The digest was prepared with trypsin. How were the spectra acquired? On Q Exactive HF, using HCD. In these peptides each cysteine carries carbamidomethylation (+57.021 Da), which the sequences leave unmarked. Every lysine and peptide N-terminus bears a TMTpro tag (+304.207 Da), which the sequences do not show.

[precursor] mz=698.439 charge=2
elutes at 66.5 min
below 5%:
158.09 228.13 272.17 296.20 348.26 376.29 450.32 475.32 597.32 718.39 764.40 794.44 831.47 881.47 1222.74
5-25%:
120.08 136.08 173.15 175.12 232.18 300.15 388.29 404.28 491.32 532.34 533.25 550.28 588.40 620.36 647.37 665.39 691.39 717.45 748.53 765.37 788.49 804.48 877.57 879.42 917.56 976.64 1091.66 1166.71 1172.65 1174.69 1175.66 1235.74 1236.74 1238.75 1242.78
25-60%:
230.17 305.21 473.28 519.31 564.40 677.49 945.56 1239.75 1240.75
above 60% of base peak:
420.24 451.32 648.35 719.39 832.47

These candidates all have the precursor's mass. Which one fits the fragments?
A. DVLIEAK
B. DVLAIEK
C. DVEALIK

Final answer: C, DVEALIK. Count the b and y ions that match: 6 for A, 6 for B and 12 for C.

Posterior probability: 98%
Peak assignments:
  451.32 y1
  564.40 y2
  677.49 y3
  748.53 y4
  877.57 y5
  976.64 y6
  420.24 b1
  519.31 b2
  648.35 b3
  719.39 b4
  832.47 b5
  945.56 b6
  491.32 a2
  620.36 a3
  691.39 a4
  804.48 a5
  917.56 a6
  300.15 VEA internal
  305.21 whole tag